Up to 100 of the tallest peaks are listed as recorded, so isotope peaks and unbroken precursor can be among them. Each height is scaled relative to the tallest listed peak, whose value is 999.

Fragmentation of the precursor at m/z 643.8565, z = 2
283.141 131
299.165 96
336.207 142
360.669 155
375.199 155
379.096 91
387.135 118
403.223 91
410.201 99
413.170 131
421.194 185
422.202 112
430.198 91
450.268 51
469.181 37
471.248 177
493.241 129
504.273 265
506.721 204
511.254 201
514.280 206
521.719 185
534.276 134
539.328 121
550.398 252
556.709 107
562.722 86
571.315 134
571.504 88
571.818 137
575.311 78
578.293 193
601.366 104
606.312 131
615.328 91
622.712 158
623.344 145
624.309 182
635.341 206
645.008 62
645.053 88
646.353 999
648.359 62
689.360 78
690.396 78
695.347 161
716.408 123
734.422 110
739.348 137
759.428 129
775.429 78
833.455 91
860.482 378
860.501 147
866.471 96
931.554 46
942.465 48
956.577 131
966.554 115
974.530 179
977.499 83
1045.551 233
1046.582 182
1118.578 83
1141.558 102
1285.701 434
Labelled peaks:
y3+: 403.223
b5-NH3+: 410.201
y4+: 504.273
b6-NH3+: 511.254
y10-H2O++: 514.280
y11-NH3++: 571.315
y11-NH3++ iso1: 571.818
y5+: 575.311
b7-H2O+: 623.344
prec-NH3++: 635.341
y6+: 646.353
y7+: 759.428
y8+: 860.482
b10-H2O+: 866.471
y9+: 974.530
y10+: 1045.551
Ranked matches:
1. GALANTIAATLDR	very high
Modified residues: none; Theoretical neutral mass: 1285.6990 Da; Mass error: -0.4 ppm; Intensity explained: 36%; Cleavages seen: 8 of 12; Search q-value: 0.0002; Protein: GumN superfamily protein (CCNA_00734, A0A0H3C655); Position in protein: 250-262; Organism: Caulobacter vibrioides; Measured neutral mass: 1285.698 Da; Specificity: one end was not made by the enzyme; Order taken from the database: G1-L3, L11-R13

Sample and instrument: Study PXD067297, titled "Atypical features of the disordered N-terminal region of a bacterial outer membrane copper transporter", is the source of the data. Derived from Caulobacter vibrioides NA1000. Conditions of this sample: strain: NA1000; medium: PYE. Enzyme: trypsin. Instrument of acquisition: timsTOF Pro.